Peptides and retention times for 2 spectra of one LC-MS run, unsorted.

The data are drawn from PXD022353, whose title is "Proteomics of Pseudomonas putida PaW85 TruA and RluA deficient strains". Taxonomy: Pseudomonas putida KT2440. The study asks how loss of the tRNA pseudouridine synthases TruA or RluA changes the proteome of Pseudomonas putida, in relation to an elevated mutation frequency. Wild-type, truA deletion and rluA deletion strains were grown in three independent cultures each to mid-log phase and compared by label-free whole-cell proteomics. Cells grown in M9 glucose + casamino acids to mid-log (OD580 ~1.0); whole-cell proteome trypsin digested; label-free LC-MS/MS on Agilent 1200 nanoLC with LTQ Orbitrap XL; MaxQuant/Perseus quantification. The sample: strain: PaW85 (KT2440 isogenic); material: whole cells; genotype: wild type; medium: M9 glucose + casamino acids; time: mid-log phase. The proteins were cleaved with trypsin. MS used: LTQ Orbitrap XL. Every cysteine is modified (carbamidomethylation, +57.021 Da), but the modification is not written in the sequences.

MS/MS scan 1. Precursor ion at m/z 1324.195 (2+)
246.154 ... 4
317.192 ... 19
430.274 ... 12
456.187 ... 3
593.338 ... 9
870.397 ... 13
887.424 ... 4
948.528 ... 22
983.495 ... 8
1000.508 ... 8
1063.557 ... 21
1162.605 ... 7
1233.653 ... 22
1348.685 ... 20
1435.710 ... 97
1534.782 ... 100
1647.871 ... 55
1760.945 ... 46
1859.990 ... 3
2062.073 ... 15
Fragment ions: y2 = 246.154; y3 = 317.192; y4 = 430.274; y5 = 593.338; y8 = 948.528; y9 = 1063.557; y10 = 1162.605; y11 = 1233.653; y12 = 1348.685; y13 = 1435.710; y14 = 1534.782; y15 = 1647.871; y16 = 1760.945; y19 = 2062.073; b9 = 887.424; b10 = 1000.508; b5-NH3 = 456.187; b9-NH3 = 870.397; b10-NH3 = 983.495
Plausible peptides:
#1 LNGMGLSDVLIVSDAVDQNLYLAAR, probability 0.99
Recorded at 258.7 min

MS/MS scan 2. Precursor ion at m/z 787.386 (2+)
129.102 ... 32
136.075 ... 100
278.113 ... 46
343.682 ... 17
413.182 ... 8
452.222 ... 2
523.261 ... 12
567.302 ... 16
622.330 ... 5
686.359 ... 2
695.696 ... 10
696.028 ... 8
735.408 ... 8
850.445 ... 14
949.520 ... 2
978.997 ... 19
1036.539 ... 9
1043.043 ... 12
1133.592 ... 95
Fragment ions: y4 = 452.222; y5 = 523.261; y6 = 622.330; y7 = 735.408; y8 = 850.445; y9 = 949.520; y10 = 1036.539; y11 = 1133.592; y11 2+ = 567.302; b3 = 278.113; Imm-Y = 136.075
Plausible peptides:
#1 GGYYPSVDLVAGYGR, probability 0.99
Recorded at 161.0 min